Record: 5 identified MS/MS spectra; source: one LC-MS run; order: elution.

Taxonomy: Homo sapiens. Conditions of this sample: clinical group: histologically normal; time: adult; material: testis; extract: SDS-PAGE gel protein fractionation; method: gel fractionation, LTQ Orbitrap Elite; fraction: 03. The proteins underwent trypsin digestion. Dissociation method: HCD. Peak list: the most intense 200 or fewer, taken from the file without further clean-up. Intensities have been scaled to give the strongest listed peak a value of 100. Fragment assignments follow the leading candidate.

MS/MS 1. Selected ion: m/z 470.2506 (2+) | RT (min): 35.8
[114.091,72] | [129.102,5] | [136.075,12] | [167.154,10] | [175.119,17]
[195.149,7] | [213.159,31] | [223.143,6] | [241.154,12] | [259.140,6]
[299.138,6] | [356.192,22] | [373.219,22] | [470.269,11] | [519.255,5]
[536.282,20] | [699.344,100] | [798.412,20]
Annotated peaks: 175.119: y1, 373.219: y3, 536.282: y4, 699.344: y5, 798.412: y6, 241.154: b2, 259.140: y2-NH3, 356.192: y3-NH3, 519.255: y4-NH3, 223.143: b2-H2O, 114.091: a1, 213.159: a2, 136.075: imm(Y)
Rank 1: (ac)-VVYYPTR (0.99)
Protein: Collagen alpha-1(XIV) chain (COL14A1, Q05707) | Measured neutral mass: 938.487 Da | Residues the ladder does not order: P5-T6

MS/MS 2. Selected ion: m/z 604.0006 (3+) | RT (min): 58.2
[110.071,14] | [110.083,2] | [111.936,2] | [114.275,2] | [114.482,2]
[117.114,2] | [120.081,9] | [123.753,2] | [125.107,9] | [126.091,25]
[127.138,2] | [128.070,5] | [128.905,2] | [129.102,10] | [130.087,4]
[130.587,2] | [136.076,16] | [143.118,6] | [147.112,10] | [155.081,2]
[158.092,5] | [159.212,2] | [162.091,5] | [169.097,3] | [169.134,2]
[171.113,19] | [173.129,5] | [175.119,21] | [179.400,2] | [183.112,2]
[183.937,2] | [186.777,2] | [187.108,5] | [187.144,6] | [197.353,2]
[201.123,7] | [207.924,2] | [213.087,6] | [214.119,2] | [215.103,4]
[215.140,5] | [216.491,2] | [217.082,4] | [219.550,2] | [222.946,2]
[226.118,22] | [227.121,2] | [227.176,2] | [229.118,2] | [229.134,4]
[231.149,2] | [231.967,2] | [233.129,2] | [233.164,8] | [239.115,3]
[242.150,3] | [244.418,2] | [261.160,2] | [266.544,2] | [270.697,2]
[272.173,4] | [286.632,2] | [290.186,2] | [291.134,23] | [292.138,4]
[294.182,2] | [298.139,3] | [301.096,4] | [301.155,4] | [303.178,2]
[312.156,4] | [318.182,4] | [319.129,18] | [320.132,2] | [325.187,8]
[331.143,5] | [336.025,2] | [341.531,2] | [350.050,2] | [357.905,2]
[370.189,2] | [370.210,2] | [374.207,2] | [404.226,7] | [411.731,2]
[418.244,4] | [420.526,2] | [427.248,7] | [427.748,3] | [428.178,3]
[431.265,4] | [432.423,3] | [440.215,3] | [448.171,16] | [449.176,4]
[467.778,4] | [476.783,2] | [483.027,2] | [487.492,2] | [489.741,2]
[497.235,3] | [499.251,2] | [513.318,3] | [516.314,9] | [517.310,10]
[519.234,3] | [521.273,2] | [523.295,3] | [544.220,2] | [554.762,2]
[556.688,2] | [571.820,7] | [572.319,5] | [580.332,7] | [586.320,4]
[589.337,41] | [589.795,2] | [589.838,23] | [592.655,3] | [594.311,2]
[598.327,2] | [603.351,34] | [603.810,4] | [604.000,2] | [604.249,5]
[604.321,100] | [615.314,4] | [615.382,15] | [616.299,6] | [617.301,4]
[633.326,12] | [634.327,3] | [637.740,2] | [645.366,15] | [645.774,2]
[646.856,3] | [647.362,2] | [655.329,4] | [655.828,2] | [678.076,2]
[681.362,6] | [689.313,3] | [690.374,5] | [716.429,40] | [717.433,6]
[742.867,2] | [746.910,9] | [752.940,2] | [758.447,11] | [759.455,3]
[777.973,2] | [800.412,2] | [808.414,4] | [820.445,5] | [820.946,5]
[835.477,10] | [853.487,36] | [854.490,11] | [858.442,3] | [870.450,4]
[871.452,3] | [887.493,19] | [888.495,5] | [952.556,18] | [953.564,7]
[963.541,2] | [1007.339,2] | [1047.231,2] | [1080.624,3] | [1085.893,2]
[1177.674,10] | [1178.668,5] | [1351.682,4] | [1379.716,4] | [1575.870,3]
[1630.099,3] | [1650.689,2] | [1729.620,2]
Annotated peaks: 175.119: y1, 516.314: y4, 615.382: y5, 716.429: y6, 853.487: y7, 427.248: y7(2+), 952.556: y8, 476.783: y8(2+), 1080.624: y9, 1177.674: y10, 589.337: y10(2+), 646.856: y11(2+), 1379.716: y12, 690.374: y12(2+), 746.910: y13(2+), 820.445: y14(2+), 171.113: b1, 318.182: b2, 431.265: b3, 633.326: b5, 858.442: b7, 158.092: y1-NH3, 835.477: y7-H2O, 418.244: y7-H2O(2+), 467.778: y8-H2O(2+), 580.332: y10-H2O(2+), 681.362: y12-H2O(2+), 301.155: b2-NH3, 615.314: b5-H2O, 616.299: b5-NH3, 589.795: b10-NH3(2+), 143.118: a1, 290.186: a2, 598.327: prec-NH3(3+), 604.000: prec(3+), 173.129: internal-LS-CO, 183.112: internal-LS-H2O, 201.123: internal-LS, 213.087: internal-DP, 226.118: internal-PQ, 229.118: internal-VE, 233.164: internal-FL-CO, 239.115: internal-HT, 261.160: internal-FL, 325.187: internal-PQV, 428.178: internal-SDPQ, 440.215: internal-DPQV, 110.071: imm(H), 120.081: imm(F), 227.121: internal-PQ M+1, 427.748: y7(2+) M+1, 589.838: y10(2+) M+1, 617.301: b5-NH3 M+1, 634.327: b5 M+1, 647.362: y11(2+) M+1, 717.433: y6 M+1, 820.946: y14(2+) M+1, 854.490: y7 M+1, 953.564: y8 M+1, 1178.668: y10 M+1
Rank 1: (ac)-KFLSDPQVHTVLVER (0.99)
Protein: Cytoplasmic dynein 1 heavy chain 1 (DYNC1H1, Q14204) | Measured neutral mass: 1808.980 Da | Residues the ladder does not order: L12-E14

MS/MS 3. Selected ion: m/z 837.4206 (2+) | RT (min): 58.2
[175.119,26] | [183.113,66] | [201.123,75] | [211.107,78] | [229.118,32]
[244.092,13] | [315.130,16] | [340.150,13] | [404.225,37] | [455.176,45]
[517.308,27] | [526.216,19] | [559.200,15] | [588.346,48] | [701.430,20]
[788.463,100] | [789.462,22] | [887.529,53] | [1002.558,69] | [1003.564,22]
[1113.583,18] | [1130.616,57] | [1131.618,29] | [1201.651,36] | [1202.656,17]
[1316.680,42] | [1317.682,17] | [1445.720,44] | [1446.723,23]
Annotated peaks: 175.119: y1, 404.225: y3, 517.308: y4, 588.346: y5, 701.430: y6, 788.463: y7, 887.529: y8, 1002.558: y9, 1130.616: y10, 1201.651: y11, 1316.680: y12, 1445.720: y13, 229.118: b2, 1113.583: y10-NH3, 211.107: b2-H2O, 340.150: b3-H2O, 455.176: b4-H2O, 526.216: b5-H2O, 201.123: a2, 244.092: internal-QD, 315.130: internal-DAQ, 789.462: y7 M+1, 1003.564: y9 M+1, 1131.618: y10 M+1, 1202.656: y11 M+1, 1317.682: y12 M+1, 1446.723: y13 M+1
Rank 1: (ac)-SVEDAQDVSLALTQR (0.99)
Protein: Collagen alpha-3(VI) chain (COL6A3, P12111) | Measured neutral mass: 1672.827 Da | Residues the ladder does not order: S1-V2, T13-Q14

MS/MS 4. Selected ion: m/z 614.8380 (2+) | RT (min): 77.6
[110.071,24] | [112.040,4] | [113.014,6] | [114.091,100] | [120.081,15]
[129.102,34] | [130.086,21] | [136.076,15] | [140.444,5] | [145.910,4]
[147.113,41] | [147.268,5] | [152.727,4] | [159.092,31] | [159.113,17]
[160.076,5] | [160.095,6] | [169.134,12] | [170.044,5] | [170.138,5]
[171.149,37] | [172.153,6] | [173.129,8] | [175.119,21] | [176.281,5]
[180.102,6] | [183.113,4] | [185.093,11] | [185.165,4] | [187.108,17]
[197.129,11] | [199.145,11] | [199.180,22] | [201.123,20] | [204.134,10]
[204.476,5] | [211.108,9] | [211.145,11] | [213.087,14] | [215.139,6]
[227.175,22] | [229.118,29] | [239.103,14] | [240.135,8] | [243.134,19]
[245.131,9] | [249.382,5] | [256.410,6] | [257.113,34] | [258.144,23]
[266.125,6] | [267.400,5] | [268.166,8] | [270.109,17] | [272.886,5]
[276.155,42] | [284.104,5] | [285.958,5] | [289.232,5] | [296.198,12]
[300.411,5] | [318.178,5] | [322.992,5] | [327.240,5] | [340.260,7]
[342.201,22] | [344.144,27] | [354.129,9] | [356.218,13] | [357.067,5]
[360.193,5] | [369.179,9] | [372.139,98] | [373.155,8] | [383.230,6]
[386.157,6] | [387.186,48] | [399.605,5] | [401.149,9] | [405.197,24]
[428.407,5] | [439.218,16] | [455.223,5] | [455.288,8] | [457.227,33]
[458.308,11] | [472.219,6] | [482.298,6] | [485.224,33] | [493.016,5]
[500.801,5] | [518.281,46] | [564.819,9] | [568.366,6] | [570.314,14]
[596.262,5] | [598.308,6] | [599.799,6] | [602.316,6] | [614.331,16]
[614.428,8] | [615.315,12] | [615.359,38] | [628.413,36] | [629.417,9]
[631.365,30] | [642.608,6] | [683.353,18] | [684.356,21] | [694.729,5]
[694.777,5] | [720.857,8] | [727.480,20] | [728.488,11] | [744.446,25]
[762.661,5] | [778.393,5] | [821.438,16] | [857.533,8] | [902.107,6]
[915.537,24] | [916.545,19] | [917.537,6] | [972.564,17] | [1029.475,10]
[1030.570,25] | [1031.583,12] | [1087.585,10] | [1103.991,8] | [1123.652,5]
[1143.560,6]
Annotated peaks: 147.113: y1, 276.155: y2, 405.197: y3, 518.281: y4, 631.365: y5, 744.446: y6, 857.533: y7, 972.564: y8, 1087.585: y9, 257.113: b2, 372.139: b3, 485.224: b4, 598.308: b5, 129.102: y1-H2O, 130.086: y1-NH3, 258.144: y2-H2O, 387.186: y3-H2O, 239.103: b2-H2O, 354.129: b3-H2O, 114.091: a1, 229.118: a2, 344.144: a3, 457.227: a4, 570.314: a5, 199.180: internal-LL-CO, 215.139: internal-IE-CO, 227.175: internal-LL, 243.134: internal-IE, 340.260: internal-LLI, 342.201: internal-DLL, 356.218: internal-IIE, 455.288: internal-DLLI
Rank 1: (ac)-VDDLLIIEEK (0.99)
Protein: Cytoplasmic dynein 1 heavy chain 1 (DYNC1H1, Q14204) | Measured neutral mass: 1227.661 Da | Residues the ladder does not order: none

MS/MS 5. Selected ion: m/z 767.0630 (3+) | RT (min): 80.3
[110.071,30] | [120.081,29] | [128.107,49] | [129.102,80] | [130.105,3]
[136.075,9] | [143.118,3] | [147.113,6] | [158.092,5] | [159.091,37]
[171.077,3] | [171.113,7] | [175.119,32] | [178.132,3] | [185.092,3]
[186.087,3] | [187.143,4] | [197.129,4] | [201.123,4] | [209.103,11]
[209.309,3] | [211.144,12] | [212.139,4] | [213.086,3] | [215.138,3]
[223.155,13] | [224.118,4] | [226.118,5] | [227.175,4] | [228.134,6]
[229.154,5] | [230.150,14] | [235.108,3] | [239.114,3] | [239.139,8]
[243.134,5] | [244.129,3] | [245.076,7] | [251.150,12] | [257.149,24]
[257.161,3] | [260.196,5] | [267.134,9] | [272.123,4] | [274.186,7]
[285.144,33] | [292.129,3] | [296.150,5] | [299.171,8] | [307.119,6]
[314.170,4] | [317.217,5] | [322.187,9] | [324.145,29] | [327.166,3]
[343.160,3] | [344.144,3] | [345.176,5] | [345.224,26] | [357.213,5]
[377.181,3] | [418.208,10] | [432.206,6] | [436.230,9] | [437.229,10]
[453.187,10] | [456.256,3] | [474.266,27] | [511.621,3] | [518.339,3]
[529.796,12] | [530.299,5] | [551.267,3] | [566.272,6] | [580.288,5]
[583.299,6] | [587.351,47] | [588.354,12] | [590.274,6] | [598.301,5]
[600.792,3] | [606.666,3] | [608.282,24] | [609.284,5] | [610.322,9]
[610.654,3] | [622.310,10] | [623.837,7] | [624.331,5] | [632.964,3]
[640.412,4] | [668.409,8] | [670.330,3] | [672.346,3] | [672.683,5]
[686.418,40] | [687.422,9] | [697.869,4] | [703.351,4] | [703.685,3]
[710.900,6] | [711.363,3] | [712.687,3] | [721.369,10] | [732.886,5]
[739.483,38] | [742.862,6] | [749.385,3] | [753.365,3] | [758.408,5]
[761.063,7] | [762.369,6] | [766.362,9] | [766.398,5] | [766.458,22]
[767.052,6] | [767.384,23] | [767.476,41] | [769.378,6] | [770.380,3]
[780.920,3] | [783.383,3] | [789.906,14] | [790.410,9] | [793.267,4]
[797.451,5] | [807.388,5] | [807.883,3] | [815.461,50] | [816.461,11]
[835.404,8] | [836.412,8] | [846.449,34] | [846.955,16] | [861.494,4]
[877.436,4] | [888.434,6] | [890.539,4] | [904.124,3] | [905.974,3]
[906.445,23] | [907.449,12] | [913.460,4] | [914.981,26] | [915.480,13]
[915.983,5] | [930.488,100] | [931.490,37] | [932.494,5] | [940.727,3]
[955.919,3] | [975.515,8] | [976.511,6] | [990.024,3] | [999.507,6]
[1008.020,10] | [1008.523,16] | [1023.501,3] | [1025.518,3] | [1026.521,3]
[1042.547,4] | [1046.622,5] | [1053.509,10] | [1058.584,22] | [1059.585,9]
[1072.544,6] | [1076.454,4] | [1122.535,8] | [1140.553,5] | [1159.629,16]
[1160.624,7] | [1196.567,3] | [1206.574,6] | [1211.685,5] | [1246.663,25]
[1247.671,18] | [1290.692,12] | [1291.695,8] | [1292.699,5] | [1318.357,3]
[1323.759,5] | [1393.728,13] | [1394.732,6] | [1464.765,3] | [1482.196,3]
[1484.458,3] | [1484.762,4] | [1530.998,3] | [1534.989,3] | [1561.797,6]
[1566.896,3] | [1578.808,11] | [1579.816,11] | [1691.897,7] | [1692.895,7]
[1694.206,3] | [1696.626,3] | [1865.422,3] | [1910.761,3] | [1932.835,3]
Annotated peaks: 175.119: y1, 274.186: y2, 345.224: y3, 474.266: y4, 587.351: y5, 686.418: y6, 815.461: y7, 930.488: y8, 1058.584: y9, 529.796: y9(2+), 1159.629: y10, 1246.663: y11, 623.837: y11(2+), 1393.728: y12, 1464.765: y13, 732.886: y13(2+), 1578.808: y14, 789.906: y14(2+), 1691.897: y15, 846.449: y15(2+), 914.981: y16(2+), 610.322: y16(3+), 1008.020: y17(2+), 672.346: y17(3+), 1072.544: y18(2+), 285.144: b2, 608.282: b4, 721.369: b5, 835.404: b6, 418.208: b6(2+), 906.445: b7, 1053.509: b8, 1140.553: b9, 742.862: b12(2+), 807.388: b13(2+), 913.460: b15(2+), 158.092: y1-NH3, 257.161: y2-NH3, 456.256: y4-H2O, 668.409: y6-H2O, 797.451: y7-H2O, 1561.797: y14-NH3, 905.974: y16-H2O(2+), 999.507: y17-NH3(2+), 267.134: b2-H2O, 590.274: b4-H2O, 703.351: b5-H2O, 888.434: b7-H2O, 1122.535: b9-H2O, 128.107: a1, 257.149: a2, 580.288: a4, 1025.518: a8, 761.063: prec-H2O(3+), 143.118: internal-AV-CO, 171.113: internal-AV, 186.087: internal-NA, 212.139: internal-TK-H2O, 215.138: internal-IE-CO, 223.155: internal-HL-CO, 228.134: internal-LN, 230.150: internal-TK, 235.108: internal-FS, 243.134: internal-IE, 244.129: internal-KD, 245.076: internal-DE, 251.150: internal-HL, 296.150: internal-WH-CO, 299.171: internal-LNA, 314.170: internal-IEA, 324.145: internal-WH, 327.166: internal-TKD-H2O, 344.144: internal-DEV, 345.176: internal-TKD, 432.206: internal-STKD, 436.230: internal-HLNA, 437.229: internal-WHL, 453.187: internal-EWH, 566.272: internal-EWHL, 110.071: imm(H), 120.081: imm(F), 159.091: imm(W), 530.299: y9(2+) M+1, 588.354: y5 M+1, 609.284: b4 M+1, 610.654: y16(3+) M+1, 672.683: y17(3+) M+1, 687.422: y6 M+1, 790.410: y14(2+) M+1, 807.883: b13(2+) M+1, 816.461: y7 M+1, 836.412: b6 M+1, 846.955: y15(2+) M+1, 907.449: b7 M+1, 915.480: y16(2+) M+1, 915.983: y16(2+) M+2, 931.490: y8 M+1, 932.494: y8 M+2, 1008.523: y17(2+) M+1, 1026.521: a8 M+1, 1059.585: y9 M+1, 1160.624: y10 M+1, 1247.671: y11 M+1, 1394.732: y12 M+1, 1579.816: y14 M+1, 1692.895: y15 M+1
Rank 1: (ac)-IEWHLNAFSTKDEVIEAVR (0.99)
Protein: Collagen alpha-1(XIV) chain (COL14A1, Q05707) | Measured neutral mass: 2298.167 Da | Residues the ladder does not order: none